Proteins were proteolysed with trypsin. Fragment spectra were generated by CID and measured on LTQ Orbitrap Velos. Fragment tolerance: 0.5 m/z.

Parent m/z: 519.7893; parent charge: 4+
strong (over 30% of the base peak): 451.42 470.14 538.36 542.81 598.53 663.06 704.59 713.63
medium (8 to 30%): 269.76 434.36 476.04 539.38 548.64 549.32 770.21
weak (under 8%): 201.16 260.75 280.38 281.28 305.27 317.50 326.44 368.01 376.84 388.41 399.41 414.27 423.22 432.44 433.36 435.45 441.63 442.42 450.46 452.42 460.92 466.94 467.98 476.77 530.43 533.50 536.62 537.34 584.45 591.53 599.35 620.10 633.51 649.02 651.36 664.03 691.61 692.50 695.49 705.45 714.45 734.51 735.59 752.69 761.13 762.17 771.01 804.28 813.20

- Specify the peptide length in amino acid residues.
  12 residues.

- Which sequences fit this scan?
  [iTRAQ8plex]-EVRDEYVETLSK[iTRAQ8plex] 99%

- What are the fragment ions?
  269.76 → y2++
326.44 → y3++
376.84 → y4++
434.36 → b1+
435.45 → b1+ isotope
451.42 → y1+
452.42 → y1+ isotope
538.36 → y2+
539.38 → y2+ isotope
548.64 → y11+++ or b6++
598.53 → b7++
633.51 → y3-H2O+
651.36 → y3+
663.06 → b8++
704.59 → b9-H2O++
713.63 → b9++
734.51 → y4-H2O+
735.59 → y4-H2O+ isotope
770.21 → b10++

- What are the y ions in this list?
  y1, y2, y3 and y4.

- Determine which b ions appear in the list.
  b1, b7, b8, b9 and b10.